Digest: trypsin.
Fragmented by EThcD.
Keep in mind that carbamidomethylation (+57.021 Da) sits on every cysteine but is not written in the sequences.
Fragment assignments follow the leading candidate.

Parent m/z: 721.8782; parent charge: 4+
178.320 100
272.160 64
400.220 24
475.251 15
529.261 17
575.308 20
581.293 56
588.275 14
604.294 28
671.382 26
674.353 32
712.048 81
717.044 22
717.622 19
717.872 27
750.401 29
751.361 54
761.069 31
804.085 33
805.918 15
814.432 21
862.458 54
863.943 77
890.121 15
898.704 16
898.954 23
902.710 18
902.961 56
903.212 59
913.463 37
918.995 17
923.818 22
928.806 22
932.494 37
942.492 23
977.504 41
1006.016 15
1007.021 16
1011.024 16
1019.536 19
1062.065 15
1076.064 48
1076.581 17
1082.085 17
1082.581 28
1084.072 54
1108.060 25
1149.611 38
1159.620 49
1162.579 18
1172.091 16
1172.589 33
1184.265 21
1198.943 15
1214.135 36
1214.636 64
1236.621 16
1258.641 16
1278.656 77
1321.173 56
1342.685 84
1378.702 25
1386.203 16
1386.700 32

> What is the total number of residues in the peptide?
26 residues.

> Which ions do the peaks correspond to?
475.251 y(4)
581.293 y(10) 2+
588.275 z(5)
604.294 y(5)
671.382 c(6)
717.622 precursor-NH3 4+
717.872 precursor-NH3 4+ iso1
750.401 c(14) 2+
751.361 y(6)
805.918 b(15) 2+
814.432 c(15) 2+
862.458 b(16) 2+
863.943 z(15) 2+
932.494 c(9)
977.504 z(17) 2+
1006.016 z(18) 2+
1011.024 b(19) 2+
1019.536 c(19) 2+
1108.060 z(20) 2+
1149.611 c(21) 2+
1159.620 c(11)
1172.091 z(21) 2+
1172.589 z(21) 2+ iso1
1214.135 c(22) 2+
1214.636 c(22) 2+ iso1
1258.641 z(11)
1278.656 c(23) 2+
1321.173 z(24) 2+
1342.685 c(24) 2+
1386.700 z(12)

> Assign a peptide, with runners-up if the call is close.
- VQAVQQFGGNIKPDQLPAELFEEQAK (confidence 99%)

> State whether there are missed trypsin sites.
Missed cleavages: none.